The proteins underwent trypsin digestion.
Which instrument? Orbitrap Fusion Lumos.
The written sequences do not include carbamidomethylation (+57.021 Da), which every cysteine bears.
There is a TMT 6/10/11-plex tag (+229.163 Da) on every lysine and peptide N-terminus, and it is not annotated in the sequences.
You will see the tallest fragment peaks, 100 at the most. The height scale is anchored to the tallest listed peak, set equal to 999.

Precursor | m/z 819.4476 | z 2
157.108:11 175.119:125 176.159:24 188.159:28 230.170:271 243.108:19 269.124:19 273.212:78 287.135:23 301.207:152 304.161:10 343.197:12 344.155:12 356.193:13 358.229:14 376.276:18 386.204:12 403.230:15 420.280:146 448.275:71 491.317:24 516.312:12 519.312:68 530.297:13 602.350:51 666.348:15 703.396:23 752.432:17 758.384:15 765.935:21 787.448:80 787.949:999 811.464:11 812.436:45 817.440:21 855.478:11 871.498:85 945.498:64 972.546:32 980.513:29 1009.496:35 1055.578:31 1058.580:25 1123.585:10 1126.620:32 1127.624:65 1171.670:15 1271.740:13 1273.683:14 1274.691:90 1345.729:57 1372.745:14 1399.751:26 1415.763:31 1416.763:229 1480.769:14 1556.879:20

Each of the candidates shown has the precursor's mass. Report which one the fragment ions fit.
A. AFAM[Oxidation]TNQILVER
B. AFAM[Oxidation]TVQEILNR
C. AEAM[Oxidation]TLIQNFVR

Answer: A, AFAM[Oxidation]TNQILVER.

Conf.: 0.99
Explained peaks:
y1-H2O: 157.108
y1: 175.119
cleaved tag: 230.170
a1: 273.212
y2-NH3: 287.135
b1: 301.207
y2: 304.161
TNQ internal: 344.155
NQI internal: 356.193
y3-NH3: 386.204
y3: 403.230
a2: 420.280
b2: 448.275
a3: 491.317
y4: 516.312
b3: 519.312
b4-CH4SO: 602.350
b4: 666.348
b5-CH4SO: 703.396
precursor-CH4SO^2: 787.448
b6-CH4SO: 817.440
y7: 871.498
b7-CH4SO: 945.498
y8: 972.546
b7: 1009.496
y9-CH4SO: 1055.578
b8-CH4SO: 1058.580
y10-CH4SO: 1126.620
b9-CH4SO: 1171.670
y11-CH4SO: 1273.683